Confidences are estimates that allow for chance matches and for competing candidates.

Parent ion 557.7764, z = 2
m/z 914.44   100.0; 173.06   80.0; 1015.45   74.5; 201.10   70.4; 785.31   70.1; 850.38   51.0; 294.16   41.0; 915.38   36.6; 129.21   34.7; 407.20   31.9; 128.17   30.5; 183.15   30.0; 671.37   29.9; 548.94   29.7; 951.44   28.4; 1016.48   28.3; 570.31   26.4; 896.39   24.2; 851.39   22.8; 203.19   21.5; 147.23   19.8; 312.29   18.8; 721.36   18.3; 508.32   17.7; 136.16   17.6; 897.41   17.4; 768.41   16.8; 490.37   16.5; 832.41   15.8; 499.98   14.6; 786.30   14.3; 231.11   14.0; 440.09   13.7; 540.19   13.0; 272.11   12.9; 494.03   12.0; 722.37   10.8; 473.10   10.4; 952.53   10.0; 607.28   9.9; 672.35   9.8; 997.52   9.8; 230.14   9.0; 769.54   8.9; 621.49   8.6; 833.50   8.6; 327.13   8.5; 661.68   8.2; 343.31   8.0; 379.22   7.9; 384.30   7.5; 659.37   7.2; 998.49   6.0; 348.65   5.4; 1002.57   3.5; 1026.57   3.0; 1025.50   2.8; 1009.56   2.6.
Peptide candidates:
1. VTENTYLM[+15.9949]K (prob. 0.99)
Precursor mass error: +0.6 ppm; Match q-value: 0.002; From protein: Vitellogenin 4 precursor (vtg4, A0A8M1NAN4); Position in protein: 63-71; Neutral mass: 1113.538 Da
Fragment ions:
- 147.23: y1
- 294.16: y2
- 407.20: y3
- 570.31: y4
- 671.37: y5
- 785.31: y6
- 914.44: y7
- 1015.45: y8
- 508.32: y8(2+)
- 201.10: b2
- 768.41: y6-17
- 384.30: y6-18(2+)
- 896.39: y7-18
- 997.52: y8-18
- 183.15: b2-18
- 951.44: b8-17
- 173.06: a2
- 548.94: precursor-18(2+)
- 136.16: Y immonium
- 672.35: y5 isotope
- 769.54: y6-17 isotope
- 786.30: y6 isotope
- 915.38: y7 isotope
- 952.53: b8-17 isotope
- 1016.48: y8 isotope

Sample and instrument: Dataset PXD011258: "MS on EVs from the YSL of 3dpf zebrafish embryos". The material is from Danio rerio. The sample: material: extracellular vesicles. Protein cleavage by trypsin. Fragmentation: HCD; instrument: LTQ Orbitrap. MS2 resolution: low (0.5 m/z tolerance).